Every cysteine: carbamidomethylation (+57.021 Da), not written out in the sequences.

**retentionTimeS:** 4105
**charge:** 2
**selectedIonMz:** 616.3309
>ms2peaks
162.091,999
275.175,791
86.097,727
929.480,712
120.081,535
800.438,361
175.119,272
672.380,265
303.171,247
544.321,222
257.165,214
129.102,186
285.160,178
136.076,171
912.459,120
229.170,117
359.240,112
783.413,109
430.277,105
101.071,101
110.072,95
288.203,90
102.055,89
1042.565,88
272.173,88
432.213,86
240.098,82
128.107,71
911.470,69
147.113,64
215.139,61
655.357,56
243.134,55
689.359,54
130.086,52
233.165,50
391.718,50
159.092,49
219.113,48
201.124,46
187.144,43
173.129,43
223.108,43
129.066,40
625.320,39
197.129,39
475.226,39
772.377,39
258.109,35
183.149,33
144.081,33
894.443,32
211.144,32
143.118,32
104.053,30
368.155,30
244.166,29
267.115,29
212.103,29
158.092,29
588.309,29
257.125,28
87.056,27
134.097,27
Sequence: (+42.01)-FLEQQNAALR (likely)
Measured neutral mass: 1230.647 Da
Ions assigned:
175.12  y1
288.20  y2
359.24  y3
430.28  y4
544.32  y5
672.38  y6
800.44  y7
929.48  y8
1042.57  y9
303.17  b2
432.21  b3
158.09  y1-NH3
655.36  y6-NH3
783.41  y7-NH3
911.47  y8-H2O
912.46  y8-NH3
285.16  b2-H2O
162.09  a1
275.18  a2
215.14  internal-LE-CO
240.10  internal-EQ-H2O
243.13  internal-LE
257.13  internal-QQ
258.11  internal-EQ
86.10  imm. L/I
87.06  imm. N
101.07  imm. Q
102.06  imm. E
120.08  imm. F

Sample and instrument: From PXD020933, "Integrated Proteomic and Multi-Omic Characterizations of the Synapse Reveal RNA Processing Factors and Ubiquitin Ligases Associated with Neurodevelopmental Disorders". The study covers Homo sapiens and Mus musculus. Sample conditions: strain: hiPSC-derived induced neurons; material: induced neurons; time: 3 weeks; extract: postsynaptic density fraction. Proteolysis: trypsin. Instrument = Q Exactive; fragmentation = HCD.